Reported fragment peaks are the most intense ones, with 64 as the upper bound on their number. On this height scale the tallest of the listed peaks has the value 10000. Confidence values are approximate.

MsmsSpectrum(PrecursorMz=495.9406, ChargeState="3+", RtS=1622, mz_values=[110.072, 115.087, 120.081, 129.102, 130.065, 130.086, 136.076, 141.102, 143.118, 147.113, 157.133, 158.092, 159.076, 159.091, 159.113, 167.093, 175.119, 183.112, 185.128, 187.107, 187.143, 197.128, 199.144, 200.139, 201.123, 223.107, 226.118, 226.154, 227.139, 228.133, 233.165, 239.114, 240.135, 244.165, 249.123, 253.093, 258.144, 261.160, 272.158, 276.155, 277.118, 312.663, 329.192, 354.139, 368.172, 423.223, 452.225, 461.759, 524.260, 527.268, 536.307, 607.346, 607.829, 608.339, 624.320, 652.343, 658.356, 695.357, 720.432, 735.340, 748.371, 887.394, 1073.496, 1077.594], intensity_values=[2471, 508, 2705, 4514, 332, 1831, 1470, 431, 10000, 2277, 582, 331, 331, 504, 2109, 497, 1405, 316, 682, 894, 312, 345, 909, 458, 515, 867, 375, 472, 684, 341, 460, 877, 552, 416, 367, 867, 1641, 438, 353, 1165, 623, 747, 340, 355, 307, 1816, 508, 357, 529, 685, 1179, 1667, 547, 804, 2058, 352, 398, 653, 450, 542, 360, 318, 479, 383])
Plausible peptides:
#1 [Carbamidomethyl]-LTHDKNIALFEK	85%
Modifications: carbamidomethylation on the N-terminus
Molecular formula: C67H108N18O20
Calculated monoisotopic mass: 1484.7987 Da
Precursor error: +0.8 ppm
Share of listed intensity explained: 64%
From protein: GLNA, glutamine synthase (GLNA, B7G6Q6)
Taxon: Phaeodactylum tricornutum
Fragment annotation:
110.072,immonium H
120.081,immonium F
129.102,y1-18
130.086,y1-17
143.118,a1
147.113,y1
157.133,int IA-28
185.128,int IA
200.139,int NI-28
228.133,int NI
233.165,int LF-28
239.114,int TH
244.165,a2
249.123,int FE-28
253.093,int HD
258.144,y2-18
261.160,int LF
272.158,b2
276.155,y2
277.118,int FE
354.139,int THD
423.223,y3
536.307,y4
607.346,y5
607.829,y10^2+
652.343,b5
658.356,y11^2+
720.432,y6
748.371,b6-18
1077.594,y9

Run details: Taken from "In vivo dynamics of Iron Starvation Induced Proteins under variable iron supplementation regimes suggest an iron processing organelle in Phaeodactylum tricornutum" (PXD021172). The sample under study is from Phaeodactylum tricornutum. Sample conditions: material: cells. Digestion of the proteins employed trypsin. Which instrument? Q Exactive Plus.